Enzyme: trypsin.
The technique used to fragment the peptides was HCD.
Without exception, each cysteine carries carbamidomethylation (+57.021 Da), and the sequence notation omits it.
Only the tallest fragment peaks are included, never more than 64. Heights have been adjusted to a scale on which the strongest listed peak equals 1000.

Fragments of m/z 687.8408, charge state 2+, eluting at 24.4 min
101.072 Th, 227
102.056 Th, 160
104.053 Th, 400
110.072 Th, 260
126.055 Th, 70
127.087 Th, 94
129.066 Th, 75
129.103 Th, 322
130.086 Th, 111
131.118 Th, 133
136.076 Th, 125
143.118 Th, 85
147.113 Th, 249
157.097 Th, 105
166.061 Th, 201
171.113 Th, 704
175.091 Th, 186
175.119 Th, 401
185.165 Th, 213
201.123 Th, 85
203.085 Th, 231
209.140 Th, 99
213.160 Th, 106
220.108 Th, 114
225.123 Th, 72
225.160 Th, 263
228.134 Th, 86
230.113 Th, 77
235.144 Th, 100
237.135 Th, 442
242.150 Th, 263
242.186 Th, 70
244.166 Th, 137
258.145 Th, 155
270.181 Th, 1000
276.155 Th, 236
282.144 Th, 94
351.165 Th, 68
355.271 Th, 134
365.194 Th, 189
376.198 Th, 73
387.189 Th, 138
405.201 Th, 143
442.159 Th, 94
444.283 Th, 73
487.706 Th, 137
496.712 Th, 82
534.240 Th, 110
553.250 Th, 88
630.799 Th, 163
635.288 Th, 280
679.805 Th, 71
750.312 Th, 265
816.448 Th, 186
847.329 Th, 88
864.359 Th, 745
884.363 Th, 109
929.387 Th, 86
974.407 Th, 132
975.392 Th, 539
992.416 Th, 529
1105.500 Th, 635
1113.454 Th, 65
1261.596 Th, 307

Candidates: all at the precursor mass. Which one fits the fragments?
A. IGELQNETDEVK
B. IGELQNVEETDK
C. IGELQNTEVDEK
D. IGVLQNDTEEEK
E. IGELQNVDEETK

IGVLQNDTEEEK, choice D. b and y ions matched in the spectrum: 3 for A, 3 for B, 4 for C, 14 for D and 3 for E.

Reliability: confident, 99%
Identified fragments: 101.072 Q immonium | 102.056 E immonium | 129.103 y1-H2O | 130.086 y1-NH3 | 143.118 a2 | 147.113 y1 | 157.097 internal GV | 171.113 b2 | 185.165 internal VL-CO | 213.160 internal VL | 242.150 internal LQ | 242.186 a3 | 258.145 y2-H2O | 270.181 b3 | 276.155 y2 | 387.189 y3-H2O | 405.201 y3 | 487.706 y8-H2O^2 | 496.712 y8^2 | 534.240 y4 | 553.250 y9^2 | 635.288 y5 | 750.312 y6 | 847.329 y7-NH3 | 864.359 y7 | 974.407 y8-H2O | 975.392 y8-NH3 | 992.416 y8 | 1105.500 y9 | 1261.596 y11